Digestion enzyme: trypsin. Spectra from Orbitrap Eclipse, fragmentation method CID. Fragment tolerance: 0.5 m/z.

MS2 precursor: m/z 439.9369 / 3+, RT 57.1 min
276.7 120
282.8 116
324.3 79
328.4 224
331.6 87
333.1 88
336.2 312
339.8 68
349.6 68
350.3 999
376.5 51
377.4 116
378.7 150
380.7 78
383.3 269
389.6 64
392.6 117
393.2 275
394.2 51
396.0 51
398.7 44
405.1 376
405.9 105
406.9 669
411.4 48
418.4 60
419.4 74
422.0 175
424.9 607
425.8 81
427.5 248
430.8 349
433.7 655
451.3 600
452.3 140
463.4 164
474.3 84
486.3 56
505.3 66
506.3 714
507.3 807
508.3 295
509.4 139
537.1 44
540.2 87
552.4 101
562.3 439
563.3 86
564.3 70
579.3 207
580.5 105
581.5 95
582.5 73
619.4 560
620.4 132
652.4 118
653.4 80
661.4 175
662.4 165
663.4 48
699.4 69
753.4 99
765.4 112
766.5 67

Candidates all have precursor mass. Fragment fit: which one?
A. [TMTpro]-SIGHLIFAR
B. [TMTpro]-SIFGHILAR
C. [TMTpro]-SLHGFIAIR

Choice A ([TMTpro]-SIGHLIFAR). b and y ions with a match: 12 for A, 6 for B and 7 for C.

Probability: 99%
Assigned peaks: 393.2: y3 +FAR, 506.3: y4 +I, 619.4: y5 +L, 378.7: y6++ +H, 505.3: b2 +[TMTpro]-SI, 562.3: b3 +G, 699.4: b4 +H, 350.3: b4++, 406.9: b5++ +L, 463.4: b6++ +I, 537.1: b7++ +F, 394.2: y3 M+1, 563.3: b3 M+1, 620.4: y5 M+1